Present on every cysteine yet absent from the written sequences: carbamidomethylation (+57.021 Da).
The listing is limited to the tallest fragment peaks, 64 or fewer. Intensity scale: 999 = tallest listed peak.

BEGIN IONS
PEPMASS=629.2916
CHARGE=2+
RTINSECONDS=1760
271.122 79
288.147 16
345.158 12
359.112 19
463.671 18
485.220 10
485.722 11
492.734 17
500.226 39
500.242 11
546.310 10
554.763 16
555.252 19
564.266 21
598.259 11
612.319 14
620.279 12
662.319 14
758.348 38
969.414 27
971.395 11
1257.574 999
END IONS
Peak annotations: [(758.348, "y6"), (485.722, "y8^2"), (288.147, "b2"), (500.226, "b4"), (554.763, "y9-18^2"), (555.252, "y9-17^2"), (271.122, "b2-17"), (620.279, "p-18^2"), (1257.574, "p")]
Best candidate: MRPN(deam)YSFADR
Match confidence: 0.25
Next best: MRPNYSFADR picked at isotope +1, probability 0.05; none of these, probability 0.70

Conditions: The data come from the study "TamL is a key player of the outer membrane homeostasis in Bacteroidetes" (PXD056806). Organism(s): Flavobacterium johnsoniae. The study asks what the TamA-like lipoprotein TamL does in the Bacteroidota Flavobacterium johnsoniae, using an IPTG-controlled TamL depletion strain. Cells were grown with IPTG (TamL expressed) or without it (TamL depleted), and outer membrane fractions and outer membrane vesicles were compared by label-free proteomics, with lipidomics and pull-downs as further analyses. Recorded for this sample: medium: CYE medium. Cleavage enzyme: trypsin. Instrument = timsTOF Pro.